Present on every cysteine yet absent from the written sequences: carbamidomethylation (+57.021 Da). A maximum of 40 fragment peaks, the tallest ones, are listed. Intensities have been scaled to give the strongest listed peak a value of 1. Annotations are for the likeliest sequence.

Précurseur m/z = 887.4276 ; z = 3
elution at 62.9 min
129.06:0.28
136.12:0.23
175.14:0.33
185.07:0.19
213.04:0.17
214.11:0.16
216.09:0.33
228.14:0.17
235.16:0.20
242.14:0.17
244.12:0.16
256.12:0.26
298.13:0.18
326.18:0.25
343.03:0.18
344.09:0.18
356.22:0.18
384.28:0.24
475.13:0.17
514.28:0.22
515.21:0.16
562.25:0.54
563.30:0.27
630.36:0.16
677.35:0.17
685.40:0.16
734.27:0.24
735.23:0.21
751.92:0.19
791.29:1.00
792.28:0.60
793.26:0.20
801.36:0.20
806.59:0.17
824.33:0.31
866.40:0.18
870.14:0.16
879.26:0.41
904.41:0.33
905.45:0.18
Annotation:
y1	175.14
b2	216.09
y2-18	256.12
b3-18	326.18
b3	344.09
y5	475.13
y6	562.25
y7	677.35
y8	734.27
y9	791.29
y9 iso1	792.28
b22^2	879.26
y10	904.41
y10 iso1	905.45
ID: SQQSGGLGGSGGLGGGSNAGGLLGGN[+0.9840]SSGGVR
Est. probability: 0.85
Chemical formula: C104H174N38O44
Matched intensity: 50%
Taxon: Salmonella phage
Measured neutral mass: 2659.261 Da

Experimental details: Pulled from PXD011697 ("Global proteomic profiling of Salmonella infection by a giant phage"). Origin (species): Salmonella phage SPN3US. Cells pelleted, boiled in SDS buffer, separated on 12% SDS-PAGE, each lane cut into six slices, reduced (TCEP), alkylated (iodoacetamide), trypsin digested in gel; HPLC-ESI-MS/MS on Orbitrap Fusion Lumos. Sample details: material: cells; medium: M9CA medium with glucose. The peptides come from proteins digested with trypsin. The experiment used Orbitrap Fusion Lumos as its mass spectrometer. Fragment m/z values are accurate only to about 0.5.